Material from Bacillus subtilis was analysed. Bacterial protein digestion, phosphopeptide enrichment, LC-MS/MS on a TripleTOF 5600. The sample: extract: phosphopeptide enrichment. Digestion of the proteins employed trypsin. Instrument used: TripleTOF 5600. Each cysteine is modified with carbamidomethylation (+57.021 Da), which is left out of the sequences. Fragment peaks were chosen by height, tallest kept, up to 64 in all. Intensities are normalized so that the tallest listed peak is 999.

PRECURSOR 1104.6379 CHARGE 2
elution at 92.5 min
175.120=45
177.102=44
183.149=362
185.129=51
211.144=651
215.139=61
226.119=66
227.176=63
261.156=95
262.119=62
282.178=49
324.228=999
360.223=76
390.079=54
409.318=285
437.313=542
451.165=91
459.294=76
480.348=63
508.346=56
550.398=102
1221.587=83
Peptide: PLLLIAEDVEGEALATLVVNK via the M+1 peak, 90%
Modifications: none
Intensity explained: 85%
Cleavages seen: 7 of 20
Order not fixed by the main ion series: P1-L2, A6-L17, N20-K21
Explained peaks:
175.120=45 <unknown>
177.102=44 <unknown>
183.149=362 <a2>
185.129=51 <int(IA)>
211.144=651 <b2>
215.139=61 <int(TL)>
226.119=66 <unknown>
227.176=63 <int(LL)>
261.156=95 <y2>
262.119=62 <unknown>
282.178=49 <unknown>
324.228=999 <b3>
360.223=76 <y3>
390.079=54 <unknown>
409.318=285 <a4>
437.313=542 <b4>
451.165=91 <unknown>
459.294=76 <y4>
480.348=63 <unknown>
508.346=56 <unknown>
550.398=102 <b5>
1221.587=83 <unknown>